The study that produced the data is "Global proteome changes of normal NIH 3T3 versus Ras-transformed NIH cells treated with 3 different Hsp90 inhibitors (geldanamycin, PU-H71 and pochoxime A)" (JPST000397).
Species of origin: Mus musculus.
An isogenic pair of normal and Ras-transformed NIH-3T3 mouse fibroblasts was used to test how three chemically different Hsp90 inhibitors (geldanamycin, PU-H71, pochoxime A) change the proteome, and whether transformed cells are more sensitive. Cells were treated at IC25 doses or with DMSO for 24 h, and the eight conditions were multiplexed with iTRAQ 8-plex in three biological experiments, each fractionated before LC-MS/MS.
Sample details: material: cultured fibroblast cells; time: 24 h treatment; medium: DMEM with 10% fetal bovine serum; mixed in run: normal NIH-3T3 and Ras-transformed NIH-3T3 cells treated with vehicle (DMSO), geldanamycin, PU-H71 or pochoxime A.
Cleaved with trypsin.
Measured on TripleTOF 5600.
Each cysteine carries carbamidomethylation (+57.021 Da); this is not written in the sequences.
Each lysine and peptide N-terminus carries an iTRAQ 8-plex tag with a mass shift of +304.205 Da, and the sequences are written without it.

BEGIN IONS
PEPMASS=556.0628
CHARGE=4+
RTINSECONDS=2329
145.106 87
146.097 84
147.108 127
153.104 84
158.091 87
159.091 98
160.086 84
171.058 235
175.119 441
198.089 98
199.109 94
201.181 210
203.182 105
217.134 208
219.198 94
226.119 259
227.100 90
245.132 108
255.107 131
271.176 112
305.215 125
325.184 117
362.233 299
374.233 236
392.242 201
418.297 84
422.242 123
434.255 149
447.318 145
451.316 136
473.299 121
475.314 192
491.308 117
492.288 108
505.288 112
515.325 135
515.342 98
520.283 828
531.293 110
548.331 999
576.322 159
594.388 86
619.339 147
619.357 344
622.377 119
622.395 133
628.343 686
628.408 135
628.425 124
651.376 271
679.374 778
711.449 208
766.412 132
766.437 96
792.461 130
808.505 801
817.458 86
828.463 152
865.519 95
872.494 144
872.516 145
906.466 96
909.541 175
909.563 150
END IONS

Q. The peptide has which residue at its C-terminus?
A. Arginine (R).

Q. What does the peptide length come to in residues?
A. 19 residues long.

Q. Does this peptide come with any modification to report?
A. Yes. Modification(s): oxidation on M14.

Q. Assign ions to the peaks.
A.
y1 +R	175.119
y4 +QVI	515.325
y5 +L	628.408
y7 +PM(ox)	872.494
b1 +S	392.242
b2 +V	491.308
b3 +G	548.331
b4 +M	679.374
b5 +I	792.461
y1-NH3	158.091
y2-NH3	271.176
y6-CH4SO	711.449
y8-CH4SO	909.541
y16-H2O 2+	828.463
b2-H2O	473.299
a4	651.376

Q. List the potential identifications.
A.
1. SVGMIAGGTGITPM(ox)LQVIR (very high)

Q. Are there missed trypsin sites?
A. Zero.

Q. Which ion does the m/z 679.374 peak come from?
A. m/z 679.374 represents b4, namely the first 4 residues (SVGM), charge 1+.